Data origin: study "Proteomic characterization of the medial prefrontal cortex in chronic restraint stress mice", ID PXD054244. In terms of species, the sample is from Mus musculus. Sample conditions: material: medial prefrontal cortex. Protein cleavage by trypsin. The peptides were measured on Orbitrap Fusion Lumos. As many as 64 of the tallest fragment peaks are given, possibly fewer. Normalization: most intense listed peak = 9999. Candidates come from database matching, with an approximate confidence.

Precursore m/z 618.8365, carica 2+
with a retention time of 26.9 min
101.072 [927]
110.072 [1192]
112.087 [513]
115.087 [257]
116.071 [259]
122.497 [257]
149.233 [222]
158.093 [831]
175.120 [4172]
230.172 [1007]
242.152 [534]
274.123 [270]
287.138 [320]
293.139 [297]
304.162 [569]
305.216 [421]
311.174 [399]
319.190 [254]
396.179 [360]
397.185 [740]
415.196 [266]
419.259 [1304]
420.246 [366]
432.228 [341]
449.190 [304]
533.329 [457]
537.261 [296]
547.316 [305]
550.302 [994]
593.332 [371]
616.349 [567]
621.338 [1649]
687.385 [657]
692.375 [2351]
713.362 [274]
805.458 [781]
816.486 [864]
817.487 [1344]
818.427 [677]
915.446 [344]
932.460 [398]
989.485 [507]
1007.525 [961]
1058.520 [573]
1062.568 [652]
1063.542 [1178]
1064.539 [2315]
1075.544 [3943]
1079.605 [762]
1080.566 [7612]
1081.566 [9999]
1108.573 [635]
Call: (+304.21)-NMAALQER (0.90)
Chemical formula: C45[13C]7H90N14[15N]2O16S
Calculated monoisotopic mass: 1235.6617 Da
Share of listed intensity explained: 32%
Neutral mass: 1235.658 Da
Order not shown by the fragments: none
Identified fragments:
y1 175.120
y2 304.162
y3 432.228
y5 616.349
y6 687.385
y7 818.427
b1 419.259
b2 550.302
b3 621.338
b4 692.375
b5 805.458
b7 1062.568
y1-NH3 158.093
y2-NH3 287.138
y3-NH3 415.196
internal MAA 274.123
imm Q 101.072
imm R-NH3 112.087
tag ion 305.216